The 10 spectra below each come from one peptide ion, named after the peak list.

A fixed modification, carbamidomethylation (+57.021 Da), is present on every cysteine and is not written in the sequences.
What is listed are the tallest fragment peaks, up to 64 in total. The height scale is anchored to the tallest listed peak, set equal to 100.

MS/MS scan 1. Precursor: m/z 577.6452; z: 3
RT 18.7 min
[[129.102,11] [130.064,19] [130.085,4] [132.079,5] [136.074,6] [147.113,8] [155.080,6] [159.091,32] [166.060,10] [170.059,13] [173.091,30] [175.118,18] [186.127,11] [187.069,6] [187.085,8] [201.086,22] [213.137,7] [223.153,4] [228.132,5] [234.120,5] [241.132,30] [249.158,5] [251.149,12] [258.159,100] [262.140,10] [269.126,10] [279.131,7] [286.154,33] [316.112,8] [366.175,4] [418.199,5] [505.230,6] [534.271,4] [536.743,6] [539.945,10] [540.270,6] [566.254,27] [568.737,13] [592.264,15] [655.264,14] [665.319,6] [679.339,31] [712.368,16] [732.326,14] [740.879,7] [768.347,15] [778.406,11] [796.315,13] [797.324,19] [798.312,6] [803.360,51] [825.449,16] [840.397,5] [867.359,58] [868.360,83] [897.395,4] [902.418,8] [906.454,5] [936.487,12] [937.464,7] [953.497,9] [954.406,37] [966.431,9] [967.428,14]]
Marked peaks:
ion	m/z
y1+ +K	147.113
y6+	712.368
y7+ +L	825.449
y8+ +Q	953.497
y13++	740.879
y14+++ +H	539.945
b2+ +IH	251.149
b3+ +D	366.175
b5+ +AE	566.254
b6+ +I	679.339
b7+ +V	778.406
b8+ +Q	906.454
y1-H2O+	129.102
y1-NH3+	130.085
y8-NH3+	936.487
a2+	223.153
Top hit: IHDAEIVQLNDAHKK, 99%
Calculated mass: 1729.9111 Da
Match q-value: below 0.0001

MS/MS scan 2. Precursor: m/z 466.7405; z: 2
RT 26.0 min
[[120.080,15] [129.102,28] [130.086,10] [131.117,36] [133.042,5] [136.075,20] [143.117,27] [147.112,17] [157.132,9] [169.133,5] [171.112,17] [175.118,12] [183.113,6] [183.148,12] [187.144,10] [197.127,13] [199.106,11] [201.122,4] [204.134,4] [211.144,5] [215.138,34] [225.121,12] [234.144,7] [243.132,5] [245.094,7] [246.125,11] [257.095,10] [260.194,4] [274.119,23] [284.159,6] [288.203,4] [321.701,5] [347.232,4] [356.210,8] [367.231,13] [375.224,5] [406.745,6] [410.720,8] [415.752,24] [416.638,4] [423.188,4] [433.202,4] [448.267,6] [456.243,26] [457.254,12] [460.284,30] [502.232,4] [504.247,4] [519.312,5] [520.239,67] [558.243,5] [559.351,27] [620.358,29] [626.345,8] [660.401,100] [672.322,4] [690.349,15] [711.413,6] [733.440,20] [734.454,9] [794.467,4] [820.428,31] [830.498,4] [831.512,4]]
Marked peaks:
ion	m/z
y1+ +K	147.112
y3+ +M(+15.99)E	423.188
y4+ +P	520.239
y6+ +GI	690.349
b2+ +EL	243.132
y1-H2O+	129.102
y1-NH3+	130.086
y4-CH4SO+	456.243
y4-H2O+	502.232
y6-CH4SO+	626.345
b2-H2O+	225.121
a2+	215.138
Top hit: ELGIPM(+15.99)EK, 95%
Calculated mass: 931.4685 Da
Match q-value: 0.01

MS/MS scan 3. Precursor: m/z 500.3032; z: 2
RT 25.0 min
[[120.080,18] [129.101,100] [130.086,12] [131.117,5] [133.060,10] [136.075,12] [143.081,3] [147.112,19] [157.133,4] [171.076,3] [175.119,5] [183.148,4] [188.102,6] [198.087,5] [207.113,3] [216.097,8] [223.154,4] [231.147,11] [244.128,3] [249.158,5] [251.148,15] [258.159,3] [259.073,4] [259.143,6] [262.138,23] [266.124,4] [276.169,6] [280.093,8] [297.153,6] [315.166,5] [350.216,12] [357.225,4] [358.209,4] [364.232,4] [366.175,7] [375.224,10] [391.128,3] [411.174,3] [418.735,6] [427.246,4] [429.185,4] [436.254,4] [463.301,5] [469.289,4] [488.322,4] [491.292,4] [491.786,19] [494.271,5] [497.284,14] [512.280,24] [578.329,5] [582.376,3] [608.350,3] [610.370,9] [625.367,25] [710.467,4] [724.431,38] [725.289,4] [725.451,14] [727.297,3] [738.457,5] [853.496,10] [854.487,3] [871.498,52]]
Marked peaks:
ion	m/z
y1+ +K	147.112
y2+ +D	262.138
y3+ +I	375.224
y4+ +H	512.280
y5+ +I	625.367
y6+ +V	724.431
y7+ +F	871.498
y7++	436.254
b2+ +KF	276.169
b4+ +VI	488.322
b6+ +HI	738.457
b7+ +D	853.496
b7++	427.246
y1-H2O+	129.101
y1-NH3+	130.086
y2-H2O+	244.128
y4-H2O+	494.271
b2-H2O+	258.159
b2-NH3+	259.143
b3-H2O+	357.225
b3-NH3+	358.209
b5-NH3+	608.350
b7-NH3++	418.735
a6+	710.467
parent-H2O++	491.292
parent-NH3++	491.786
internal IH-CO	223.154
internal IH	251.148
internal VIH	350.216
internal IHI	364.232
internal HID	366.175
internal VIHI	463.301
internal FVIH	497.284
imm F	120.080
Top hit: KFVIHIDK, 99%
Calculated mass: 998.5913 Da
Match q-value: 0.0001

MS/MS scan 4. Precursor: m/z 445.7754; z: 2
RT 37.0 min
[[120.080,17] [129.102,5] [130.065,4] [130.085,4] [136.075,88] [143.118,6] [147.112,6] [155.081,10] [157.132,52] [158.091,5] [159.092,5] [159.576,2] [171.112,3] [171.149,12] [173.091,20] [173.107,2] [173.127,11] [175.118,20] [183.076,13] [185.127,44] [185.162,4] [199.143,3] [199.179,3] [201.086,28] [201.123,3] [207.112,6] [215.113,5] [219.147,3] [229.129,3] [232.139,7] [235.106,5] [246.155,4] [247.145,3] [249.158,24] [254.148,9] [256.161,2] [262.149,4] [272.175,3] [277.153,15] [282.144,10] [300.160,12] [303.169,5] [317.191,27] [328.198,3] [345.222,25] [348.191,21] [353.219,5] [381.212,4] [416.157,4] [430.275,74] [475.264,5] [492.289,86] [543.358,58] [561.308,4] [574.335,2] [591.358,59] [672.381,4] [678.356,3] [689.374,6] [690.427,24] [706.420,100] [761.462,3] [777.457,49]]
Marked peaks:
ion	m/z
y1+ +R	175.118
y2+ +A	246.155
y3+ +A	317.191
y4+ +I	430.275
y5+ +L	543.358
y6+ +Y	706.420
y7+ +A	777.457
b2+ +LA	185.127
b3+ +Y	348.191
y1-NH3+	158.091
y2-NH3+	229.129
a2+	157.132
internal AY-CO	207.112
internal AY	235.106
internal YL-CO	249.158
internal IAA	256.161
internal YL	277.153
imm Y	136.075
Top hit: LAYLIAAR, 99%
Calculated mass: 889.5385 Da
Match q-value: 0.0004

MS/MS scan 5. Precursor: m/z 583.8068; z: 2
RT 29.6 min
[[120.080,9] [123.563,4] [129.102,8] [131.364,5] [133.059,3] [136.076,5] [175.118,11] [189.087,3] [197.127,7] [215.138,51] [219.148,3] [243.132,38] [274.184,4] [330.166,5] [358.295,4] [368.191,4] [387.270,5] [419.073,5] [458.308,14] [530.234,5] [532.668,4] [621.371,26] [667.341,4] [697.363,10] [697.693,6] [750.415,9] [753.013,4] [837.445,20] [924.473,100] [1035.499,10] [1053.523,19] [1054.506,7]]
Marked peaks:
ion	m/z
y1+ +R	175.118
y2+ +V	274.184
y3+ +I	387.270
y4+ +A	458.308
y5+ +Y	621.371
y6+ +E	750.415
y7+ +S	837.445
y8+ +S	924.473
y9+ +E	1053.523
b2+ +LE	243.132
b3+ +S	330.166
y9-H2O+	1035.499
a2+	215.138
imm Y	136.076
Top hit: LESSEYAIVR, 99%
Calculated mass: 1165.5979 Da
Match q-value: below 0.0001

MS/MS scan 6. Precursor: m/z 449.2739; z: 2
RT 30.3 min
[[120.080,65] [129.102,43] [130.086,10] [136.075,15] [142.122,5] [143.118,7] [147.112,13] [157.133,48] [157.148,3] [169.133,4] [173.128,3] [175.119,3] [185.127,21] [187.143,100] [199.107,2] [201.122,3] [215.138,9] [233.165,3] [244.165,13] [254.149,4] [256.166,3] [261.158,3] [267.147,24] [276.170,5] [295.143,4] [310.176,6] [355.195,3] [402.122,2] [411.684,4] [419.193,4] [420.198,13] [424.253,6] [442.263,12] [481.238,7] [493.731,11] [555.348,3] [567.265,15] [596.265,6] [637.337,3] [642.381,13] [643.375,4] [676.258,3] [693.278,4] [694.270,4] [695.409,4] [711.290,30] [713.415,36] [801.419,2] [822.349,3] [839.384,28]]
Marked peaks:
ion	m/z
y1+ +K	147.112
y2+ +P	244.165
y4+ +PT	442.263
y5+ +L	555.348
y6+ +S	642.381
y7+ +A	713.415
b2+ +AL	185.127
b3+ +A	256.166
y1-H2O+	129.102
y1-NH3+	130.086
y4-H2O+	424.253
y7-H2O+	695.409
a2+	157.133
Top hit: ALASLPTPK, 99%
Calculated mass: 896.5331 Da
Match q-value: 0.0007

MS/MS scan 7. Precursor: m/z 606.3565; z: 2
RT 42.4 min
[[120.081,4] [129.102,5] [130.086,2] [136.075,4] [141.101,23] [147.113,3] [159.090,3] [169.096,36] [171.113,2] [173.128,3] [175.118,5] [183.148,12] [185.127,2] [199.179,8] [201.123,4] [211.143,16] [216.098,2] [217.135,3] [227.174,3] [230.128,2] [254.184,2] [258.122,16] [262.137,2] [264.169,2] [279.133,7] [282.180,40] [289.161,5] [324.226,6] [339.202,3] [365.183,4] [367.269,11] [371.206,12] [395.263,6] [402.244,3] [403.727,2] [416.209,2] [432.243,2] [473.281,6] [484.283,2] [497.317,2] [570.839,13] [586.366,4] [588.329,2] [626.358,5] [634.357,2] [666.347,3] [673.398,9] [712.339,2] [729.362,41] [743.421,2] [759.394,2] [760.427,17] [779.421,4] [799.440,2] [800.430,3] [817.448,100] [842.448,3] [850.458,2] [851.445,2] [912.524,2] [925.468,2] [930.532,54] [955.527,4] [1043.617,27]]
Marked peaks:
ion	m/z
y1+ +R	175.118
y3+ +GG	289.161
y4+ +L	402.244
y5+ +A	473.281
y6+ +I	586.366
y7+ +S	673.398
y8+ +S	760.427
y9+ +G	817.448
y10+ +I	930.532
y11+ +L	1043.617
y12++ +P	570.839
b2+ +AP	169.096
b3+ +L	282.180
b4+ +I	395.263
y9-H2O+	799.440
y10-H2O+	912.524
b3-H2O+	264.169
a2+	141.101
a3+	254.184
a4+	367.269
internal IG	171.113
internal SI-CO	173.128
internal PL-CO	183.148
internal IA	185.127
internal LI-CO	199.179
internal SI	201.123
internal PL	211.143
internal LI	227.174
internal PLI	324.226
Top hit: APLIGSSIALGGR, 99%
Calculated mass: 1210.7034 Da
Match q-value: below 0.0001

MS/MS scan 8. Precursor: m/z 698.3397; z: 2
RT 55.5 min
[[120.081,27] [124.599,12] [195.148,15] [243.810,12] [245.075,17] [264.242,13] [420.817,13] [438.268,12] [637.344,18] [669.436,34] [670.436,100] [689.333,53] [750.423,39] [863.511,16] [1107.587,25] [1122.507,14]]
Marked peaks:
ion	m/z
y4+	637.344
y5+ +L	750.423
y6+ +I	863.511
y8+ +DE	1107.587
parent-H2O++	689.333
Top hit: QCDEILYWIR, 90%
Calculated mass: 1394.6653 Da
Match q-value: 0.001

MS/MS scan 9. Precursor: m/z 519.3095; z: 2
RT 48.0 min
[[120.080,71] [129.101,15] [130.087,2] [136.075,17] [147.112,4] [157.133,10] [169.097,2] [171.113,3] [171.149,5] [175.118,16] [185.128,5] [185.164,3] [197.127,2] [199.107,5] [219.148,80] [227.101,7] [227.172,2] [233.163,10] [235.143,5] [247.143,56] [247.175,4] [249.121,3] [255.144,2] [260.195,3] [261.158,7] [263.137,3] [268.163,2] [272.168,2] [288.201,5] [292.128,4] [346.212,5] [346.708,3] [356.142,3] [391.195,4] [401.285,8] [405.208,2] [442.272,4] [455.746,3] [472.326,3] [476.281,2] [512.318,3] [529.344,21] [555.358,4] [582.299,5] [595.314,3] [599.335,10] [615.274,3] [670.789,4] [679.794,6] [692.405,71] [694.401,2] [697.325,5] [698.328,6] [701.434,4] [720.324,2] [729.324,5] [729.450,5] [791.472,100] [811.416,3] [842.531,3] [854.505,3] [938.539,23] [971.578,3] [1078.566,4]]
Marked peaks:
ion	m/z
y1+ +R	175.118
y2+ +L	288.201
y3+ +I	401.285
y4+ +Q	529.344
y5+ +Y	692.405
y5++	346.708
y6+ +V	791.472
y7+ +F	938.539
b2+ +VF	247.143
b3+ +V	346.212
y4-NH3+	512.318
a2+	219.148
internal IL	227.172
internal VY-CO	235.143
internal VY	263.137
internal YQ	292.128
internal VYQ	391.195
internal YQI	405.208
imm F	120.080
imm Y	136.075
Top hit: VFVYQILR, 99%
Calculated mass: 1036.6070 Da
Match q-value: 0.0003

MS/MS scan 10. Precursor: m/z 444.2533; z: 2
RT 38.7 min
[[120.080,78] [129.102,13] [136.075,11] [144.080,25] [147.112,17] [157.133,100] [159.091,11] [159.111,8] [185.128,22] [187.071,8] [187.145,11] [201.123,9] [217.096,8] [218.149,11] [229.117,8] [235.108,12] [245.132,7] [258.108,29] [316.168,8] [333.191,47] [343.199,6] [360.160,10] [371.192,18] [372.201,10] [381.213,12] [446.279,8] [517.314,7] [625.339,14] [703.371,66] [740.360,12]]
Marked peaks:
ion	m/z
y1+ +K	147.112
y2+ +W	333.191
y3+ +I	446.279
y4+ +A	517.314
y6+ +DA	703.371
b2+ +AL	185.128
b4+ +DA	371.192
y1-H2O+	129.102
y2-NH3+	316.168
a2+	157.133
a4+	343.199
internal DA	187.071
internal LD-CO	201.123
internal LD	229.117
internal DAA	258.108
imm W	159.091
Top hit: ALDAAIWK, 99%
Calculated mass: 886.4913 Da
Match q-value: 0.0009

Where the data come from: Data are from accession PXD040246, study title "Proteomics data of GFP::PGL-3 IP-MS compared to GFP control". Source organism: Caenorhabditis elegans. Conditions of this sample: material: embryos; treatment: heat stress (26 °C); extract: GFP-Trap immunoprecipitation. Proteolysis was carried out with trypsin. Acquisition details: instrument Orbitrap Exploris 480, fragmentation HCD.